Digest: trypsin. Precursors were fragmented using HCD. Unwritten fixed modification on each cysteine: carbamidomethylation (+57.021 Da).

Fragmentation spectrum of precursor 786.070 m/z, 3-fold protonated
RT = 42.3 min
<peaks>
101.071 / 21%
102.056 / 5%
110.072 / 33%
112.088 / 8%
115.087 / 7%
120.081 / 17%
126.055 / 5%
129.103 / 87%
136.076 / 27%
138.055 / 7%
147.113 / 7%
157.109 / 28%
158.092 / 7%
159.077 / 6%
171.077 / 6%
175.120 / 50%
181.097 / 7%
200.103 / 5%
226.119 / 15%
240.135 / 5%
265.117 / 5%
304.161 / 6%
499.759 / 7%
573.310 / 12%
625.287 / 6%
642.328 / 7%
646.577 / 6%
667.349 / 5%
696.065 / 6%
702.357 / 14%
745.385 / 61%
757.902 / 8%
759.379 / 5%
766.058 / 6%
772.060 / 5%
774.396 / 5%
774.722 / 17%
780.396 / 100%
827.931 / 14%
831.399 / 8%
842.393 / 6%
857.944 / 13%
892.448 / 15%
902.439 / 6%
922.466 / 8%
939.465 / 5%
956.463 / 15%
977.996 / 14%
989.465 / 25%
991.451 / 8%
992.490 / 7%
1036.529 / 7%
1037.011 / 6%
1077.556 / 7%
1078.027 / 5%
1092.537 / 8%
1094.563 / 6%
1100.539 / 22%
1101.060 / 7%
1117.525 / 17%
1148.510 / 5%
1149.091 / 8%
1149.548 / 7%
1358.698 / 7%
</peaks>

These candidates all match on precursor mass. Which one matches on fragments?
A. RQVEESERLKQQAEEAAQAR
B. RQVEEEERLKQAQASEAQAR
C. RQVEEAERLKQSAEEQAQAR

C, namely RQVEEAERLKQSAEEQAQAR.

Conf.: very strong, 99%
Annotation:
mz,ion
175.120,y1
573.310,y5
702.357,y6
831.399,y7
902.439,y8
989.465,y9
1117.525,y10
1358.698,y12
757.902,y13²⁺
857.944,y15²⁺
922.466,y16²⁺
1036.529,y18²⁺
1100.539,y19²⁺
642.328,b5
842.393,b7
499.759,b8²⁺
827.931,b14²⁺
892.448,b15²⁺
956.463,b16²⁺
157.109,y1-H2O
158.092,y1-NH3
977.996,y17-H2O²⁺
625.287,b5-NH3
1094.563,b9-NH3
780.396,precursor-NH3³⁺
159.077,int. SA
200.103,int. QA
101.071,imm. Q
102.056,imm. E
112.088,imm. R-NH3